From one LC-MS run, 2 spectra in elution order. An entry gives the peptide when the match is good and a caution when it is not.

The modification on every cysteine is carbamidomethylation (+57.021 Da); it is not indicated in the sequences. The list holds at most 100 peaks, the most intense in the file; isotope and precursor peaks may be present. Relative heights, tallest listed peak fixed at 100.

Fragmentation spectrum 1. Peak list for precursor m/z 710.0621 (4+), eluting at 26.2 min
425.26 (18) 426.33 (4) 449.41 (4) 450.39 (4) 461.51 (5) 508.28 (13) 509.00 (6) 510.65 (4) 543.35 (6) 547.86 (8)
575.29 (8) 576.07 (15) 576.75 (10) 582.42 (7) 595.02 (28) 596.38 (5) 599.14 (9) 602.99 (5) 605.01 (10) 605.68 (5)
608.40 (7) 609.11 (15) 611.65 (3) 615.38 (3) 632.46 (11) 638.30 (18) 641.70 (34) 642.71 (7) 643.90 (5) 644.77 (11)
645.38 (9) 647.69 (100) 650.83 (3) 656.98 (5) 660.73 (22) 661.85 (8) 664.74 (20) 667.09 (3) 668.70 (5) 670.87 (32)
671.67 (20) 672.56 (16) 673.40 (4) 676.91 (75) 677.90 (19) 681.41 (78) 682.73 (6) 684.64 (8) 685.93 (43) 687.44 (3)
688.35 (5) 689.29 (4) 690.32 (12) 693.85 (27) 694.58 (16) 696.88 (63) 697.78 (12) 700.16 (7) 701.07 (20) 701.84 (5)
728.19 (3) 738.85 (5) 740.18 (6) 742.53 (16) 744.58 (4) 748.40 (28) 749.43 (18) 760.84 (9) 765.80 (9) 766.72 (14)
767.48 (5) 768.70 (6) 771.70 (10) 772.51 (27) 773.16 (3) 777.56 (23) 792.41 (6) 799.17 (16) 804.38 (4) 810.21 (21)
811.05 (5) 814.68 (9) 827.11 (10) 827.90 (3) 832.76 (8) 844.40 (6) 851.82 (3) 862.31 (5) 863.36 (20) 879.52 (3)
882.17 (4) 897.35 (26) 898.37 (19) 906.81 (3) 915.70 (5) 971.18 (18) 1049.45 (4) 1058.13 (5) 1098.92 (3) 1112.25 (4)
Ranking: no confident match

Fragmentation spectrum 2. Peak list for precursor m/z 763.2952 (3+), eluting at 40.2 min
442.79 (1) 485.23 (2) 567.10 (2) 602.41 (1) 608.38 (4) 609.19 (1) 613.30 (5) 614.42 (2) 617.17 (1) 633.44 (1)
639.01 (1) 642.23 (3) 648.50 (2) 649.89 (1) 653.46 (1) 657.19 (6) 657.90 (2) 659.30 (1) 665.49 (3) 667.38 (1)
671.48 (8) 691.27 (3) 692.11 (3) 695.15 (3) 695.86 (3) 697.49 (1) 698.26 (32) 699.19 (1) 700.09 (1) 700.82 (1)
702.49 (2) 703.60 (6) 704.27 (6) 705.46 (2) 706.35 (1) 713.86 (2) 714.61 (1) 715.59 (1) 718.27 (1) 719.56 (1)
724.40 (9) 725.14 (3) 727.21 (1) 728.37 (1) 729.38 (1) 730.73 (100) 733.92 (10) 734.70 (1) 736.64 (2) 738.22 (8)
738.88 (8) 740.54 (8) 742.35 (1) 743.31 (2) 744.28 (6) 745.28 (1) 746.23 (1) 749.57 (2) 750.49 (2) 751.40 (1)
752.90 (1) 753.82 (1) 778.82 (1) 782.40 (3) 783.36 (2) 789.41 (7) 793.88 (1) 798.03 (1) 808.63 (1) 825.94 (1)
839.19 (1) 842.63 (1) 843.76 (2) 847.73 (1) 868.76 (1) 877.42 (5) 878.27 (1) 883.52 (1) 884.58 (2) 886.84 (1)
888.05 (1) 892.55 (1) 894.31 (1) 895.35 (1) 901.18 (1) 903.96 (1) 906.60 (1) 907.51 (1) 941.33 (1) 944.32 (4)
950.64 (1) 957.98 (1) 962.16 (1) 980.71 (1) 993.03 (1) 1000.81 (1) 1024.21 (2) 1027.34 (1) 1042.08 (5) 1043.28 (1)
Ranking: unidentified

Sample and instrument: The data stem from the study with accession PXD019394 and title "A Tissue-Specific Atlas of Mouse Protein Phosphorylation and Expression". The sample was prepared from Mus musculus. Digestion was done with trypsin. Recorded with CID fragmentation (instrument: LTQ Orbitrap). Fragment tolerance: 0.5 m/z.